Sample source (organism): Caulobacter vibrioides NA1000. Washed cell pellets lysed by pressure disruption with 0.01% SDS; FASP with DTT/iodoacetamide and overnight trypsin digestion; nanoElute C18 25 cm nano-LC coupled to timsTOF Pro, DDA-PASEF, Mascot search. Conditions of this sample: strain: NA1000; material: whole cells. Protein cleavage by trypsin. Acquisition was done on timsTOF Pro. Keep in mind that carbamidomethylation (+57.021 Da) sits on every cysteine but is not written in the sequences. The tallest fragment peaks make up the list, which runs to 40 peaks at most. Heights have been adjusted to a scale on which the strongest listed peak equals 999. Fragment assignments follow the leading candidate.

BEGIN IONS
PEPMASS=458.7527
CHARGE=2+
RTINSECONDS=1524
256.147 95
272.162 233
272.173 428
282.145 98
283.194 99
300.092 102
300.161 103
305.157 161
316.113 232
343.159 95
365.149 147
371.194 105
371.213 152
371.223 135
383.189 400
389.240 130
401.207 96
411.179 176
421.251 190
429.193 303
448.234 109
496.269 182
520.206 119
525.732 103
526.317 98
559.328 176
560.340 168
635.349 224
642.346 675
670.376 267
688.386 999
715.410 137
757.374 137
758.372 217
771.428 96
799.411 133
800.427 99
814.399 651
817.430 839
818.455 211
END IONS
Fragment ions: y3 (389.240), y6 (688.386), y7 (817.430), y3-H2O (371.223), y6-H2O (670.376), y7-H2O (799.411), EEG internal (316.113)
Top candidate: VEEGLEIK
P(correct): 0.90
Chemical formula: C40H69N9O15 | Calculated monoisotopic mass: 915.4913 Da | Mass error: -0.5 ppm | Bonds covered: 3 of 7 | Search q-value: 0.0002 | Precursor neutral mass: 915.491 Da | Order taken from the database: E3-L5, E6-K8